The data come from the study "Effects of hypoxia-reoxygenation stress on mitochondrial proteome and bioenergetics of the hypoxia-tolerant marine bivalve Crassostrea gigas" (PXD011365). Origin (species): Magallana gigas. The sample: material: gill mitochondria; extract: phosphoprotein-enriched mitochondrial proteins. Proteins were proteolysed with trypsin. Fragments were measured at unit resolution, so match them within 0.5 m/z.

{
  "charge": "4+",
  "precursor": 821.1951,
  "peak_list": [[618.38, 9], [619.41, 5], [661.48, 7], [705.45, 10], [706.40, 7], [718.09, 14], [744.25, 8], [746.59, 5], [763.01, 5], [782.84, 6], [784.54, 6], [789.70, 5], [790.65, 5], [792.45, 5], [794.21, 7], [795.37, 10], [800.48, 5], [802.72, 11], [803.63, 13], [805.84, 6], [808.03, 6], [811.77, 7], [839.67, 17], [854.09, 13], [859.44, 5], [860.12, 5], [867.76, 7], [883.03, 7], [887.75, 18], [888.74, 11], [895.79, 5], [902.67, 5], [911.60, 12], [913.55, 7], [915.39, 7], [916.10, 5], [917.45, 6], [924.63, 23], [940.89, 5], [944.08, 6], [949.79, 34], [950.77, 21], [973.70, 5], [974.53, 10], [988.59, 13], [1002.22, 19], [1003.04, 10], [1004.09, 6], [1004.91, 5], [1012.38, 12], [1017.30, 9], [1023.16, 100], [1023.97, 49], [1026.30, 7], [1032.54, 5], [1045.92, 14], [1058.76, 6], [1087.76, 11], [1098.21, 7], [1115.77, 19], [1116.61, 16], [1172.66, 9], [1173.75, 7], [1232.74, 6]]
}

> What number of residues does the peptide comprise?
Residue count: 33.

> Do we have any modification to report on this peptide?
No modification to report.

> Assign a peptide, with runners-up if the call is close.
STAEAVQILISHALGDAGSPYLIGVISDALATK
Posterior probability: 99%

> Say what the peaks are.
618.38 -> y6; 705.45 -> y7; 718.09 -> b14++ or y22-H2O+++; 839.67 -> b17++; 911.60 -> b19++; 913.55 -> b9; 917.45 -> y9; 924.63 -> y19++; 974.53 -> y10; 1087.76 -> y11; 1098.21 -> b22++

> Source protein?
Major facilitator superfamily (MFS) profile domain-containing protein (A0A8W8KD01), residues 451 to 483 (shared; other genes: 3).